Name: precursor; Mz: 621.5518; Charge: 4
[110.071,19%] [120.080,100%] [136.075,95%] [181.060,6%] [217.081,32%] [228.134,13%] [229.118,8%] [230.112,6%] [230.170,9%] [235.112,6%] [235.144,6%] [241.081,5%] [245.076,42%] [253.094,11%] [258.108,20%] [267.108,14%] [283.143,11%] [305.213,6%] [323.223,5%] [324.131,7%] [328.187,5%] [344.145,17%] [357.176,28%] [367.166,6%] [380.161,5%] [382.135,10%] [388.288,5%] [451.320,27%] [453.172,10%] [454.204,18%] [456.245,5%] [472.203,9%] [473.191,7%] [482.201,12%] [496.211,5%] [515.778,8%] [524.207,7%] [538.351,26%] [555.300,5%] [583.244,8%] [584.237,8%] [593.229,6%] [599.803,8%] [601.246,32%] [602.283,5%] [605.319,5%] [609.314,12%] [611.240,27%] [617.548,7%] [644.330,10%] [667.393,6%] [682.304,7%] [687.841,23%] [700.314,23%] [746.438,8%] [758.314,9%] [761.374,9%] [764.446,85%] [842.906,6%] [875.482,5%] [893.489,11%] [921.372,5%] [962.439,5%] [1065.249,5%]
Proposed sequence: DEVQEVVYFSAADHEPESK(tmtpro) (secure)
Modifications: a TMTpro tag on K19
Mass error: -1.8 ppm
Share of listed intensity explained: 78%
Backbone bonds with an ion: 15 of 18
From protein: Secernin-1 (SCRN1, Q12765)
Organism: Homo sapiens
Residues the ladder does not order: D1-E2, A11-D13
Peaks accounted for:
  110.07 immonium H
  120.08 immonium F
  136.08 immonium Y
  217.08 a2+
  228.13 int(VQ)
  229.12 int(EV)
  230.11 int(SAA)
  245.08 b2+
  253.09 int(DH)
  258.11 int(QE)
  267.11 int(HE)
  305.21 tag ion
  324.13 int(ADH)
  328.19 int(EVV)
  344.15 b3+
  357.18 int(EVQ)
  382.14 int(DHE)
  451.32 y1+
  453.17 int(ADHE)
  456.25 int(VQEV)
  472.20 b4+
  515.78 y6++
  538.35 y2+
  599.80 y8-H2O++
  601.25 b5+
  644.33 y9++
  667.39 y3+
  682.30 b6-H2O+
  687.84 y10++
  700.31 b6+
  746.44 y4-H2O+
  761.37 y11++
  764.45 y4+
  842.91 y12++
  875.48 y5-H2O+
  893.49 y5+
  962.44 b8+

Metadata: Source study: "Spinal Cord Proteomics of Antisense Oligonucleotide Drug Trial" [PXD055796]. Species: Homo sapiens. Recorded for this sample: run type: fraction series; material: spinal cord tissue; extract: high-pH reversed-phase peptide fraction; fraction: 25. Protein digestion was performed with trypsin. Data were collected with HCD fragmentation on Orbitrap Astral.